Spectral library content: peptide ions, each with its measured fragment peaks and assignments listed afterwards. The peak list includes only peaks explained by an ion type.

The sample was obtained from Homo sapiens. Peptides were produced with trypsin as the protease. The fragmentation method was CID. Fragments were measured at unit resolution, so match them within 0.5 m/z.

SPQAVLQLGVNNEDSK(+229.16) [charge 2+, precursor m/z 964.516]
```text
{1091.60, 999} (y8),
{935.47, 507} (y6),
{837.51, 482} (b8),
{1204.70, 452} (y9),
{1092.58, 288} (y8 iso1),
{1445.81, 272} (y11),
{993.57, 247} (b10),
{1034.55, 214} (y7),
{1332.78, 185} (y10),
{821.42, 181} (y5),
{955.84, 168} (parent-H2O^2),
{1205.67, 141} (y9 iso1),
{838.50, 137} (b8 iso1),
{724.40, 130} (b7),
{596.39, 129} (b6),
{1315.74, 120} (y10-NH3),
{820.47, 120} (b8-NH3),
{936.44, 119} (y6 iso1),
{1446.81, 105} (y11 iso1),
{819.48, 102} (b8-H2O),
{707.39, 88} (y4 or b7-NH3),
{483.28, 88} (b5),
{994.56, 87} (b10 iso1),
{578.33, 85} (y3 or b6-H2O),
{894.58, 83} (b9),
{872.53, 77} (y14^2),
{463.40, 72} (y2),
{976.63, 62} (b10-NH3),
{706.38, 60} (b7-H2O),
{1035.53, 56} (y7 iso1),
{1465.80, 53} (b14),
{1316.76, 51} (y10-NH3 iso1),
{1107.75, 49} (b11),
{876.52, 45} (b9-H2O),
{1074.53, 45} (y8-NH3),
{863.74, 44} (y14-H2O^2),
{1090.66, 44} (b11-NH3)
```
Certainty: confident, 99%